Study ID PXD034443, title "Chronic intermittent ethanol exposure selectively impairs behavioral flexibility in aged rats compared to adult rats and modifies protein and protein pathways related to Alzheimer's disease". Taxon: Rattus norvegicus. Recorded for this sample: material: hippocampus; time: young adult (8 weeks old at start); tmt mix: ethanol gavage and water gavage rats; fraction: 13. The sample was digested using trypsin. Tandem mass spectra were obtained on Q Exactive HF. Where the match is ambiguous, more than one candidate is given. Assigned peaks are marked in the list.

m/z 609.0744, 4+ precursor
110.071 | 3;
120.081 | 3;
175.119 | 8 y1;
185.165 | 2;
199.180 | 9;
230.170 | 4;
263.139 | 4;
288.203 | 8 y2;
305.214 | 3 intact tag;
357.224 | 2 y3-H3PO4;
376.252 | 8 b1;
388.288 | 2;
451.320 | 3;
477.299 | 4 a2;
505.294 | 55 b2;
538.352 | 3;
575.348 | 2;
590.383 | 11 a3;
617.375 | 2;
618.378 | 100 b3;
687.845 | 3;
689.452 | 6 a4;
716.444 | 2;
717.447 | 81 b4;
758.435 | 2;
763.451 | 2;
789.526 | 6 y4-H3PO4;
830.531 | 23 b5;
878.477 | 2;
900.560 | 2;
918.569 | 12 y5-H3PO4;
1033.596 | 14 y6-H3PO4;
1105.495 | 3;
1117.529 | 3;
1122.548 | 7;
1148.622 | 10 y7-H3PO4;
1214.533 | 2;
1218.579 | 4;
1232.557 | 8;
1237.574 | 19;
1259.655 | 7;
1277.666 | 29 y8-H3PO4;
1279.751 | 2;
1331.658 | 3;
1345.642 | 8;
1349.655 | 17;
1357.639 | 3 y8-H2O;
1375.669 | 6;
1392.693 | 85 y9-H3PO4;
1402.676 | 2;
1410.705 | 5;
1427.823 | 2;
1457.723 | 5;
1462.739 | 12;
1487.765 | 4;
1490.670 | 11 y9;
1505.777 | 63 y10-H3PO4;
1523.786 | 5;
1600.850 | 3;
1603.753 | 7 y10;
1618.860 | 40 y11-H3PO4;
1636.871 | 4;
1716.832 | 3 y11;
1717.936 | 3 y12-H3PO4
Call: [+304.2071]-AELVLIDEDDEK[+304.2071]S[+79.9663]LR, 99%
Formula: C90[13C]14H176N21[15N]4O38P; Theoretical neutral mass: 2432.2697 Da; Mass error: -0.5 ppm; Intensity explained: 77%; Precursor neutral mass: 2432.268 Da